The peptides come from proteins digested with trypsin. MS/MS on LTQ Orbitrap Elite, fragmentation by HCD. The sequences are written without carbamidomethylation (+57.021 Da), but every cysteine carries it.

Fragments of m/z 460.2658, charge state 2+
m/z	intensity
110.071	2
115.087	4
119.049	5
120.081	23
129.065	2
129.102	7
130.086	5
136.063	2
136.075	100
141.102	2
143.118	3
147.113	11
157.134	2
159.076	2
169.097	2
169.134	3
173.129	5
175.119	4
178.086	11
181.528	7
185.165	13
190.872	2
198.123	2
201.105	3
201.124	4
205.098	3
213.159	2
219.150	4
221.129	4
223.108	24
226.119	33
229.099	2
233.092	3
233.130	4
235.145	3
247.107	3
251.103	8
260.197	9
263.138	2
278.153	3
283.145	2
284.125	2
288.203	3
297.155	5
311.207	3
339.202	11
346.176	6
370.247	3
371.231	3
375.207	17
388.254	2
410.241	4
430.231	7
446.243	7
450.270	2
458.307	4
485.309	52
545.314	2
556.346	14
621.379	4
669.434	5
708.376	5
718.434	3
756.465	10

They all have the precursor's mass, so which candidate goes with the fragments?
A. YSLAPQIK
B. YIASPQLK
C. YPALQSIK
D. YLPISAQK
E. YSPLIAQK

A. Per candidate, the matched b and y ions number 8 for A, 5 for B, 3 for C, 2 for D and 4 for E.

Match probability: 0.99
Matched peaks:
- 129.102: y1-H2O+
- 130.086: y1-NH3+
- 136.075: immonium Y
- 141.102: internal-AP-CO
- 147.113: y1+
- 169.097: internal-AP
- 173.129: internal-SL-CO
- 198.123: internal-PQ-CO
- 201.124: internal-SL
- 223.108: a2+
- 226.119: internal-PQ
- 233.092: b2-H2O+
- 251.103: b2+
- 260.197: y2+
- 297.155: internal-APQ
- 339.202: internal-PQI
- 346.176: b3-H2O+
- 370.247: y3-H2O+
- 371.231: y3-NH3+
- 388.254: y3+
- 410.241: internal-LAPQ
- 485.309: y4+
- 556.346: y5+
- 669.434: y6+
- 756.465: y7+